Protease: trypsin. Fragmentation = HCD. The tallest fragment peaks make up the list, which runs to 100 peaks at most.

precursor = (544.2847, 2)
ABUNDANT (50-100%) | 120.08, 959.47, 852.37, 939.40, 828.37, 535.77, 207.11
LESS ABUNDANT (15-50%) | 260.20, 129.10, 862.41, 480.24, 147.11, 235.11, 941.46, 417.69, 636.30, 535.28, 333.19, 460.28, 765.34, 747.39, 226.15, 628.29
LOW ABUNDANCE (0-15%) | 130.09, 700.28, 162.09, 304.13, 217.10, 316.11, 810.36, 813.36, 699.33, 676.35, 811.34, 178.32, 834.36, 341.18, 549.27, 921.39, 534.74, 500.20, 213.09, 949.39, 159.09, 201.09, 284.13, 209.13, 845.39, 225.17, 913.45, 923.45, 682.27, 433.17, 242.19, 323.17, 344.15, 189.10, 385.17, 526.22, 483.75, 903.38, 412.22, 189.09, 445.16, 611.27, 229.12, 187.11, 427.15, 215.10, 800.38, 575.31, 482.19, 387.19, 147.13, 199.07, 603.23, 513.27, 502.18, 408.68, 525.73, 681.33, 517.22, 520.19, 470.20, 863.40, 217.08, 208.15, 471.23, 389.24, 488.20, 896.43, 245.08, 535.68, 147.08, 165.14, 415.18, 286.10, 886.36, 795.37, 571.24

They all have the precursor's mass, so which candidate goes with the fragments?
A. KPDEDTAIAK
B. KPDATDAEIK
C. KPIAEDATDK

Selected: B, KPDATDAEIK.

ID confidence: 0.99
Peak identities: y9 959.47; b8 828.37; precursor-NH3 2+ 535.77; y2 260.20; y1-H2O 129.10; y8 862.41; y9 2+ 480.24; y1 147.11; b9 941.46; precursor-H2O 2+ 535.28; y4 460.28; y7 747.39; b2 226.15; b6 628.29; y1-NH3 130.09; DAE internal 316.11; b8-H2O 810.36; b7 699.33; y6 676.35; b8-NH3 811.34; b3 341.18; PDATD internal 500.20; PD internal 213.09; AE internal 201.09; PDA internal 284.13; b2-NH3 209.13; y8-NH3 845.39; b9-H2O 923.45; y2-H2O 242.19; b3-H2O 323.17; PDAT internal 385.17; b4 412.22; b6-NH3 611.27; a8 800.38; y5 575.31; b5 513.27; b7-H2O 681.33; b2-H2O 208.15; b9 2+ 471.23; y3 389.24; PDATDA internal 571.24